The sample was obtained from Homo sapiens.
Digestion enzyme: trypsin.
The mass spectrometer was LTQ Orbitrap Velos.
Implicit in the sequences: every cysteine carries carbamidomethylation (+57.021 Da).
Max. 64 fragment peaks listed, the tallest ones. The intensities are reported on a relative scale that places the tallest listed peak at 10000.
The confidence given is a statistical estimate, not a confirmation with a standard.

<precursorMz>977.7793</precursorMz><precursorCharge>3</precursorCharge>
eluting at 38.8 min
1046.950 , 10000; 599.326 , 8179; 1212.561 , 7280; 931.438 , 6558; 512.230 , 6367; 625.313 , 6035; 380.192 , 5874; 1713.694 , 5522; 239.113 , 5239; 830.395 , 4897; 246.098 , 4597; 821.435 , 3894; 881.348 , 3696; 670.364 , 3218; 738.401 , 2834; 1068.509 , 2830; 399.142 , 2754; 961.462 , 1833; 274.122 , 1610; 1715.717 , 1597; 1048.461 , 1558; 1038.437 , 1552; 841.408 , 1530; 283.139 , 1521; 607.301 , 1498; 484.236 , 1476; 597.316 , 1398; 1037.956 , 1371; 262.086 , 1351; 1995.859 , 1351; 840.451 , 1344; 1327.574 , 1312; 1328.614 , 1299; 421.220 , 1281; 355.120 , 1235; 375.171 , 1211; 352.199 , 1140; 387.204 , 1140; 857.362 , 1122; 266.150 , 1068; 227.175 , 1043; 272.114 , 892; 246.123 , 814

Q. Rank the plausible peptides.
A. HTCILITPPANPCEDGSHTCAPAGQAR, 0.99

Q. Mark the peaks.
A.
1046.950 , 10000 y20++; 599.326 , 8179 y6; 1212.561 , 7280 y12; 931.438 , 6558 y9; 512.230 , 6367 b4; 625.313 , 6035 b5; 380.192 , 5874 internal PPAN; 1713.694 , 5522 y16; 239.113 , 5239 b2; 830.395 , 4897 y8; 246.098 , 4597 ?; 821.435 , 3894 b7-H2O; 881.348 , 3696 ?; 670.364 , 3218 y7; 738.401 , 2834 b6; 1068.509 , 2830 y10; 399.142 , 2754 b3; 961.462 , 1833 ?; 274.122 , 1610 internal CI; 1715.717 , 1597 ?; 1048.461 , 1558 ?; 1038.437 , 1552 y20-NH3++; 841.408 , 1530 ?; 283.139 , 1521 internal PAN; 607.301 , 1498 b5-H2O; 484.236 , 1476 a4; 597.316 , 1398 a5; 1037.956 , 1371 y20-H2O++; 262.086 , 1351 internal TC; 1995.859 , 1351 y19; 840.451 , 1344 ?; 1327.574 , 1312 y13; 1328.614 , 1299 ?; 421.220 , 1281 ?; 355.120 , 1235 ?; 375.171 , 1211 internal TCI; 352.199 , 1140 ?; 387.204 , 1140 internal CIL; 857.362 , 1122 y16++; 266.150 , 1068 internal PPA; 227.175 , 1043 internal IL; 272.114 , 892 ?; 246.123 , 814 ?

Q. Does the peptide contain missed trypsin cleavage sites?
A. Missed sites: 0.